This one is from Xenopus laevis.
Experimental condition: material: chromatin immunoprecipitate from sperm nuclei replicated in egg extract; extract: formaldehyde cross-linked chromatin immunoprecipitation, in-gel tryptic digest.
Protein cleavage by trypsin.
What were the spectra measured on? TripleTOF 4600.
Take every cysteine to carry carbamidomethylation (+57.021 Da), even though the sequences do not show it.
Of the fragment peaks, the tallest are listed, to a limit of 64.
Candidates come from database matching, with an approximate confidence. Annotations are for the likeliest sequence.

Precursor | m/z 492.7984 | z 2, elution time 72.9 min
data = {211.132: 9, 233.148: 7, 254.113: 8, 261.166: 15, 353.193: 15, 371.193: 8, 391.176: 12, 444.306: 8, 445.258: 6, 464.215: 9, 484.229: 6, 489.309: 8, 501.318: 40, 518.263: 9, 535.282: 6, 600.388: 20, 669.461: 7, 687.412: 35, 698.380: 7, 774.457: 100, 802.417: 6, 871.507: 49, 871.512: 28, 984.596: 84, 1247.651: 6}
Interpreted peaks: y5 (501.318); y6 (600.388); y8 (774.457); y9 (871.507); p (984.596); internal-PSSV (371.193)
ID: LPSSVGGVLR, 0.99
Modified residues: none
Elemental formula: C43H77N13O13
Mass error: +6.0 ppm
Bonds covered: 4 of 9
Residues whose order the peaks leave open: G6-R10